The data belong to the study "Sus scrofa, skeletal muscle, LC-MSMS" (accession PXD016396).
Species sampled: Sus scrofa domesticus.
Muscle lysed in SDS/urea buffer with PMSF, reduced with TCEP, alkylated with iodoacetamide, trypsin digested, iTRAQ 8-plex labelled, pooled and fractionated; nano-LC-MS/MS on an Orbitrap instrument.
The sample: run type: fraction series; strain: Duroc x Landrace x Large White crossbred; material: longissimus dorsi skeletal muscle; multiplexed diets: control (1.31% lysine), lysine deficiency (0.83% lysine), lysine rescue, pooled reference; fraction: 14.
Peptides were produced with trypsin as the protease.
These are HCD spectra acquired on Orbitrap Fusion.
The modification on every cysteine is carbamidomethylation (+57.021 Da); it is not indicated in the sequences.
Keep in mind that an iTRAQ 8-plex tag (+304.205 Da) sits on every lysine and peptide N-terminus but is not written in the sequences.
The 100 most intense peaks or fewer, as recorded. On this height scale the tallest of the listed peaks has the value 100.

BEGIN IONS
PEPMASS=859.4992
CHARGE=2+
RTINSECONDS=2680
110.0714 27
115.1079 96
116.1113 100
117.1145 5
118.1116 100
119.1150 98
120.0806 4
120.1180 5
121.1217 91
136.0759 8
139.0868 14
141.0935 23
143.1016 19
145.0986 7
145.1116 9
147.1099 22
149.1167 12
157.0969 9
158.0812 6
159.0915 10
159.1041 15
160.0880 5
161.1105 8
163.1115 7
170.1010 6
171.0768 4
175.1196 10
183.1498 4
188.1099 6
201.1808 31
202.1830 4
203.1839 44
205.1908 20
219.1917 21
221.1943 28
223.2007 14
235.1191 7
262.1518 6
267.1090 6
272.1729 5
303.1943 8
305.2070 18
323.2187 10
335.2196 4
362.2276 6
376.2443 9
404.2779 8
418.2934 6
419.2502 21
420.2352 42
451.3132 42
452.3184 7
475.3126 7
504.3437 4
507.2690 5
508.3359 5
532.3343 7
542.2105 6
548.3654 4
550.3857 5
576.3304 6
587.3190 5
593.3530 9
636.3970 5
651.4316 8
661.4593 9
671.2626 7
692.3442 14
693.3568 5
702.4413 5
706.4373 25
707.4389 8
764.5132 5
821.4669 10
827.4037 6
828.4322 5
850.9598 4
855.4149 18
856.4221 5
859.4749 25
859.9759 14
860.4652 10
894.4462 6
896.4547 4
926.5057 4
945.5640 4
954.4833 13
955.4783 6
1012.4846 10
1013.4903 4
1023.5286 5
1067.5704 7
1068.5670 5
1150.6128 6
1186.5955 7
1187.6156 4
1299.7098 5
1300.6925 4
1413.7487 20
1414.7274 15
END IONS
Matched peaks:
451.3132 y1 +K
550.3857 y2 +V
651.4316 y3 +T
764.5132 y4 +L
420.2352 b1 +D
507.2690 b2 +S
692.3442 b4 +GQ
855.4149 b5 +Y
954.4833 b6 +V
1067.5704 b7 +L
1150.6128 b8-H2O
136.0759 imm(Y)
115.1079 tag reporter
116.1113 tag reporter
117.1145 tag reporter
118.1116 tag reporter
119.1150 tag reporter
120.1180 tag reporter
121.1217 tag reporter
452.3184 y1 13C
856.4221 b5 13C
955.4783 b6 13C
1068.5670 b7 13C
Possible identities: {"DSGQYVLTVK": "very high"}
Mods: only the fixed ones
Precursor mass error: -1.9 ppm
Explained intensity: 47%
Cleavages seen: 8 of 9